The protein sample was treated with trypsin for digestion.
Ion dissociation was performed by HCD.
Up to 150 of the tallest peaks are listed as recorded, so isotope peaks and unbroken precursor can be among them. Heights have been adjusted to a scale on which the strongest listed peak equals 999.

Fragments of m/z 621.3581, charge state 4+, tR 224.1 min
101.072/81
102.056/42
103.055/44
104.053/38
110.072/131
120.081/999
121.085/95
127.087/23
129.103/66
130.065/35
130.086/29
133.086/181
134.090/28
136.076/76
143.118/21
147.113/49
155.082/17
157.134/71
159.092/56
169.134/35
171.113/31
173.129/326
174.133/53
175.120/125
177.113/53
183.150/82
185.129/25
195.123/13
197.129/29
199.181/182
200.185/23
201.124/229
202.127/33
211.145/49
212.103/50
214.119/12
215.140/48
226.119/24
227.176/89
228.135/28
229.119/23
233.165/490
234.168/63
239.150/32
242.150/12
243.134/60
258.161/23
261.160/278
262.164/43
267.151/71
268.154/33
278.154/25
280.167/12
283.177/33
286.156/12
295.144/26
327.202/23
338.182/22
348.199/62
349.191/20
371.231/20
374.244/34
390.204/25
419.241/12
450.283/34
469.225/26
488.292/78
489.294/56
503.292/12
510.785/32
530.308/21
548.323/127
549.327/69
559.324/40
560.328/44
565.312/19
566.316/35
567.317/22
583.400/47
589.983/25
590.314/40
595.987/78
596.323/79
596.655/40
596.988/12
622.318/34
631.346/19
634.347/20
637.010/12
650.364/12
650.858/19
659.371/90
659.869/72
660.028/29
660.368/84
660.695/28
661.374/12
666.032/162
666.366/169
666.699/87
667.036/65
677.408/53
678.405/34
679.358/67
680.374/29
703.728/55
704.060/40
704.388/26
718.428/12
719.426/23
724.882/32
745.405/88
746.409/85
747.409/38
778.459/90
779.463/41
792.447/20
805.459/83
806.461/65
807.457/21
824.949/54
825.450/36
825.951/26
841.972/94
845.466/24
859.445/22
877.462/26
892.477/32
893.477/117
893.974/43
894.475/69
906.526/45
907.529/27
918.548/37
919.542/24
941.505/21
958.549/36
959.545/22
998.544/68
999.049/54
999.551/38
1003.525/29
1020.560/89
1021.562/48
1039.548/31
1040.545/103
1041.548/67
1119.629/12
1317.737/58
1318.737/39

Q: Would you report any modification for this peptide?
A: No, nothing to report.

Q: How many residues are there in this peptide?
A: The peptide is 21 residues long.

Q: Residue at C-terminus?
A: Arginine, written R.

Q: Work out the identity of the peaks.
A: 101.072 (Imm-Q), 104.053 (Imm-M), 110.072 (Imm-H), 120.081 (Imm-F), 121.085 (Imm-F isotope), 173.129 (SL-CO internal), 174.133 (SL-CO internal isotope), 175.120 (y_1), 183.150 (IP-CO internal), 199.181 (LI-CO internal), 200.185 (LI-CO internal isotope), 201.124 (SL internal), 202.127 (SL internal isotope), 211.145 (IP internal), 214.119 (VN internal), 227.176 (LI internal), 228.135 (QV internal), 233.165 (a_2), 234.168 (a_2 isotope), 261.160 (b_2), 262.164 (b_2 isotope), 338.182 (LHS internal), 374.244 (b_3), 450.283 (y_3), 469.225 (HSLM internal), 510.785 (y_8²⁺), 548.323 (PLHSL internal), 549.327 (PLHSL internal isotope), 595.987 (y_15³⁺), 596.323 (y_15³⁺ isotope), 596.655 (y_15³⁺ 2nd isotope), 596.988 (y_15³⁺ 3rd isotope), 650.364 (y_11-H2O²⁺), 650.858 (y_11-NH3²⁺), 659.371 (y_11²⁺), 659.869 (y_11²⁺ isotope), 660.368 (y_11²⁺ 2nd isotope), 666.032 (y_17³⁺), 666.366 (y_17³⁺ isotope), 666.699 (y_17³⁺ 2nd isotope), 667.036 (y_17³⁺ 3rd isotope), 677.408 (y_5), 678.405 (y_5 isotope), 679.358 (PLHSLM internal), 703.728 (y_18³⁺), 704.060 (y_18³⁺ isotope), 704.388 (y_18³⁺ 2nd isotope), 724.882 (y_12²⁺), 778.459 (y_6), 779.463 (y_6 isotope), 824.949 (y_14²⁺), 825.450 (y_14²⁺ isotope), 825.951 (y_14²⁺ 2nd isotope), 893.477 (y_15²⁺), 893.974 (y_15²⁺ isotope), 894.475 (y_15²⁺ 2nd isotope), 906.526 (y_7), 907.529 (y_7 isotope), 941.505 (y_16-NH3²⁺), 998.544 (y_17²⁺), 999.049 (y_17²⁺ isotope), 999.551 (y_17²⁺ 2nd isotope), 1003.525 (y_8-NH3), 1020.560 (y_8), 1021.562 (y_8 isotope), 1119.629 (y_9), 1317.737 (y_11), 1318.737 (y_11 isotope)

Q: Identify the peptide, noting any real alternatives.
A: FLIIPLHSLMPTVNQTQVFKR
Probability correct: 99%

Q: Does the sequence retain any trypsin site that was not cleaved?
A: Missed cleavages: 1; C-terminal to K20.

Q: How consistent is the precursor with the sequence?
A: Using the theoretical m/z of 621.3555, one obtains an error of +4.1 ppm.